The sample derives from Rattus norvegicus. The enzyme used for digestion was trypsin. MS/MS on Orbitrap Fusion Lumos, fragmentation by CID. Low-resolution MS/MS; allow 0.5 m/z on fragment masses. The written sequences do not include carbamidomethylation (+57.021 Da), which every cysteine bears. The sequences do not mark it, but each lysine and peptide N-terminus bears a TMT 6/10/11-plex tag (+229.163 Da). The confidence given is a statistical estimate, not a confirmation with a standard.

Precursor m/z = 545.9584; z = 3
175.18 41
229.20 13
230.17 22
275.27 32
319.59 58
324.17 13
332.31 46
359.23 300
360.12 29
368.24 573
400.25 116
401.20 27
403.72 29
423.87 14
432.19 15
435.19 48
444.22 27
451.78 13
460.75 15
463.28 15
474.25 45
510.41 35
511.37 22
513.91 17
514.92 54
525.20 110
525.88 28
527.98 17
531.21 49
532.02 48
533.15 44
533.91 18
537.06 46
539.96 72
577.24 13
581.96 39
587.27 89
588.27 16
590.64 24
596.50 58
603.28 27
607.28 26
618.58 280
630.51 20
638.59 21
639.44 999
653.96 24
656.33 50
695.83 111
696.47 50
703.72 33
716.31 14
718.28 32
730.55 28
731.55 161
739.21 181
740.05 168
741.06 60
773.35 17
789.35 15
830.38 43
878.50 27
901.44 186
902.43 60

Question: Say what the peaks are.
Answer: y1 (175.18), y3 (359.23), y4 (474.25), y5 (587.27), y7 (773.35), y8 (830.38), y9 (901.44), b4^2+ (368.24), b8^2+ (525.20), b9^2+ (581.96), b10^2+ (639.44), b11^2+ (695.83), b12^2+ (731.55), b3-NH3 (603.28), y3 isotope (360.12), y5 isotope (588.27)

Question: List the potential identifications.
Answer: YRADAGGELDLAR
Certainty: very strong

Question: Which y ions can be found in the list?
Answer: y1, y3, y4, y5, y7, y8 and y9.

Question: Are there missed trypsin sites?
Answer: 1, namely after R2.